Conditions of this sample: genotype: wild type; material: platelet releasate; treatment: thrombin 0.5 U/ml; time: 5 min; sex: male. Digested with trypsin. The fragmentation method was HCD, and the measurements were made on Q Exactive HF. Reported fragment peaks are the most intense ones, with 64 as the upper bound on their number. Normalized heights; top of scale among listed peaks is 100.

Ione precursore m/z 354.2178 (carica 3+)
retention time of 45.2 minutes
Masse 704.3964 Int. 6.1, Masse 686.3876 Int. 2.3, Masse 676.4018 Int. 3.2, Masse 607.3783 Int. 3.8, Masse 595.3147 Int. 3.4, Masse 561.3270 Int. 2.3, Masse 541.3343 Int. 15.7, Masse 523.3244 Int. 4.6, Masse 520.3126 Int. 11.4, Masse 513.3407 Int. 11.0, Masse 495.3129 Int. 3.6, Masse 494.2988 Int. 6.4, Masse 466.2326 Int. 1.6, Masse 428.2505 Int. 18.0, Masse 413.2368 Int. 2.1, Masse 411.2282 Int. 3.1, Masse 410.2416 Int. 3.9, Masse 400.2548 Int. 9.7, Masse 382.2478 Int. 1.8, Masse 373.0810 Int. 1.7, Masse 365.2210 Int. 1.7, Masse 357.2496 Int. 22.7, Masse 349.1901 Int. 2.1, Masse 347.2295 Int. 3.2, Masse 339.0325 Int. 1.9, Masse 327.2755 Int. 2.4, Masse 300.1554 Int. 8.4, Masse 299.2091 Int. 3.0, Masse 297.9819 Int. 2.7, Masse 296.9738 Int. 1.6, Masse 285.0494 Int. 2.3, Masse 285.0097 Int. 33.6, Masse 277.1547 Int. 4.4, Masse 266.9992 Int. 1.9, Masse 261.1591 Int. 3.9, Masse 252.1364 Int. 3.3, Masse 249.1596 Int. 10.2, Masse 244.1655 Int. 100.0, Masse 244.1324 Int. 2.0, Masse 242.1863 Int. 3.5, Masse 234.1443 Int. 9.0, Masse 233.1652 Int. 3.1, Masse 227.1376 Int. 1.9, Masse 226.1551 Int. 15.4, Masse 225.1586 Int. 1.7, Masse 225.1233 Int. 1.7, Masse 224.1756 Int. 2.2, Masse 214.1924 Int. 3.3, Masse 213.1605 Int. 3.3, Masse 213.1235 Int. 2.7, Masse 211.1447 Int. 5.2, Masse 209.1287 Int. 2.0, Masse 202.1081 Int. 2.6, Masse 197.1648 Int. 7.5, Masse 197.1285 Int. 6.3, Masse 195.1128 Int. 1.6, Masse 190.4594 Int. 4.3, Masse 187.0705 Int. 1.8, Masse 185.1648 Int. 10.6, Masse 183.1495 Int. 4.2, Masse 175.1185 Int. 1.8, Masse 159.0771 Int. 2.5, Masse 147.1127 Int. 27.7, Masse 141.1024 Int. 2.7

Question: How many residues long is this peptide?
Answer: 9 residues in total.

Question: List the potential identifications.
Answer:
  KIGELYLPK (prob. 99%)

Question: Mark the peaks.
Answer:
y1	147.1127
y2	244.1655
y3	357.2496
y4	520.3126
b2	242.1863
b3	299.2091
b4	428.2505
b5	541.3343
b6	704.3964
y2-H2O	226.1551
y2-NH3	227.1376
b2-H2O	224.1756
b2-NH3	225.1586
b3-H2O²⁺	141.1024
b4-NH3	411.2282
b5-H2O	523.3244
b6-H2O	686.3876
a2	214.1924
a4	400.2548
a5	513.3407
a6	676.4018
GE-CO internal	159.0771
LP-CO internal	183.1495
GE internal	187.0705
LP internal	211.1447
LY-CO internal	249.1596
LY internal	277.1547
IGE internal	300.1554
IGEL internal	413.2368

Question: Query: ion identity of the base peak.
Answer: m/z 244.1655 is due to y2, that is, the last 2 residues (PK), charge 1+.

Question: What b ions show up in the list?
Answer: b2, b3, b4, b5 and b6.